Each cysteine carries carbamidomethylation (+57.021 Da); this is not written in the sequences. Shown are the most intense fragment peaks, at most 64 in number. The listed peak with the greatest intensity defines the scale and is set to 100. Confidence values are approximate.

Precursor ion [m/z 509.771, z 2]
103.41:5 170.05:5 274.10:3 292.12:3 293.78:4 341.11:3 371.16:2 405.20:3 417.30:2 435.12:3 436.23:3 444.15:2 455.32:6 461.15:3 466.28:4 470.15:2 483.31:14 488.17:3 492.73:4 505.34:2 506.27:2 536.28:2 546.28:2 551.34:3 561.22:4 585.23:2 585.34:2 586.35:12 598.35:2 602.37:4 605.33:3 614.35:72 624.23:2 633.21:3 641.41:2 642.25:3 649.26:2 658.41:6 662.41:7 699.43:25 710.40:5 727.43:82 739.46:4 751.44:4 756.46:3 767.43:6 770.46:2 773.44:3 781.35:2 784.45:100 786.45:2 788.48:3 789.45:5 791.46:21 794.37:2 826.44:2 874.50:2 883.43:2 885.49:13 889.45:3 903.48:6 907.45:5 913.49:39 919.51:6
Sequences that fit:
1. RVNLMLGES, probability 0.99
Chemical formula: C42H75N13O14S
Calculated monoisotopic mass: 1017.5277 Da
Cleavages seen: 5 of 8
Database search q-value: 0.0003
Source protein: H-or Na-translocating F-type (AM587_10016135, W2I6Y1)
Taxon: Phytophthora nicotianae
Observed mass: 1017.527 Da
Explained peaks: 292.12 is y3+; 405.20 is y4+; 483.31 is b4+; 614.35 is b5+; 727.43 is b6+; 784.45 is b7+; 913.49 is b8+; 274.10 is y3-H2O+; 466.28 is b4-NH3+; 710.40 is b6-NH3+; 767.43 is b7-NH3+; 586.35 is a5+; 699.43 is a6+; 756.46 is a7+

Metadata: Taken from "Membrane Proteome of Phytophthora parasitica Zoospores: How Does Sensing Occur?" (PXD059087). Biological source: Phytophthora nicotianae. Sample conditions: material: zoospore flagella membrane fraction; time: zoospore stage; medium: V8 liquid medium, then 2% water agar for 7 days, zoospores released in water; extract: membrane-enriched (Mem-PER), SDS-PAGE gel band in-gel tryptic digest. enzyme=trypsin. The experiment used timsTOF Pro as its mass spectrometer.